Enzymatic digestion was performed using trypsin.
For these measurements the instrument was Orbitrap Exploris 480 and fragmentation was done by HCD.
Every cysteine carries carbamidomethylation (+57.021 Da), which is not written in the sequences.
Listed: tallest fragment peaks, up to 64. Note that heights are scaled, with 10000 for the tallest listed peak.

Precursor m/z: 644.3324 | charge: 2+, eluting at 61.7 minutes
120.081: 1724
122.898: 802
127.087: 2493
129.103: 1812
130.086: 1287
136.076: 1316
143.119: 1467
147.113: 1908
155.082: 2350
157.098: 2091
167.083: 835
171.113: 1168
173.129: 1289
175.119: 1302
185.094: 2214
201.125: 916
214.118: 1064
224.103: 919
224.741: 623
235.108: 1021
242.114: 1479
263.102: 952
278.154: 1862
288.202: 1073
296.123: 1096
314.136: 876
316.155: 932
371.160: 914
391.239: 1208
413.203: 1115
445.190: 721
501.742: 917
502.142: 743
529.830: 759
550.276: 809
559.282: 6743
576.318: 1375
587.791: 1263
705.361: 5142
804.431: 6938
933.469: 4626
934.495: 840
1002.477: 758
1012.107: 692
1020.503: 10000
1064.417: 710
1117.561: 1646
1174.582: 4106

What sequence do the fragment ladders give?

A neutral mass of 1286.650 Da follows from the precursor at m/z 644.3324 with charge 2+.

y series, read from the C-terminus, beginning at water plus a proton (19.018):
y1 147.113: +128.095 = K
y2 278.154: +131.041 = M
y3 391.239: +113.085 = L/I
y5 576.318: +185.079 = possibly A + N, or G + Q (order not shown)
y6 705.361: +129.043 = E
y7 804.431: +99.070 = V
y8 933.469: +129.038 = E
y9 1020.503: +87.034 = S
y10 1117.561: +97.058 = P
y11 1174.582: +57.021 = G
The whole peptide (MH+) lies 113.08 above the last y ion, matching L/I

That gives LGPSEVE(185.079 Da)LMK; these steps do not settle the rest. L stands for leucine or isoleucine, which have the same mass.

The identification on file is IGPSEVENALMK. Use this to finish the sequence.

185.079 = NA (calculated 185.080)
Calculated mass 1286.654 Da; observed 1286.650 Da.

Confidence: very high
Peaks accounted for:
y9 1020.503
y7 804.431
y10^2+ 559.282
y6 705.361
y8 933.469
y11 1174.582
int. GP-CO 127.087
int. GP 155.082
int. PS 185.094
int. PS-CO 157.098
y1 147.113
y2 278.154
y1-H2O 129.103
y10 1117.561
int. GPS 242.114
a2 143.119
y5 576.318
y1-NH3 130.086
y11^2+ 587.791
y3 391.239
b2 171.113
int. PSEV 413.203
int. PSE-H2O 296.123
int. GPS-H2O 224.103
int. GPSE 371.160
int. PSE 314.136
int. PS-H2O 167.083
y10-H2O^2+ 550.276
int. SEVE 445.190